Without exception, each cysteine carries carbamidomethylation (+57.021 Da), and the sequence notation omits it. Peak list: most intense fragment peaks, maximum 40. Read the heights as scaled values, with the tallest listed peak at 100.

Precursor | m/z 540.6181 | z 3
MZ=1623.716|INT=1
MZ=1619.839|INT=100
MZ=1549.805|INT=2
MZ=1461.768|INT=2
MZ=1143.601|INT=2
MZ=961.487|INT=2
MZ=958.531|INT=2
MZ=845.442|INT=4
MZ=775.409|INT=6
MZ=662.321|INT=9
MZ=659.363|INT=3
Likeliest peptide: ASHLHLWIGQQSSR, 0.90
Formula: C71H110N24O20
Calculated monoisotopic mass: 1618.8328 Da
Precursor error: -0.2 ppm
Matched intensity: 98%
Backbone bonds with an ion: 5 of 13
Protein match: Macrophage-capping protein (Capg, P24452)
Precursor neutral mass: 1618.832 Da
Peptide ends: one end was not made by the enzyme
Assignments: 662.321 [y6]; 775.409 [y7]; 961.487 [y8]; 1461.768 [y12]; 659.363 [b6]; 845.442 [b7]; 958.531 [b8]; 1143.601 [b10]; 1619.839 [precursor]

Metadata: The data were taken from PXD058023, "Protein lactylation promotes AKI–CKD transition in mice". The sample originates from Mus musculus. For digestion, trypsin was used. MS/MS acquired on timsTOF Pro. Charge deconvolution was applied to those fragments whose charge was readable.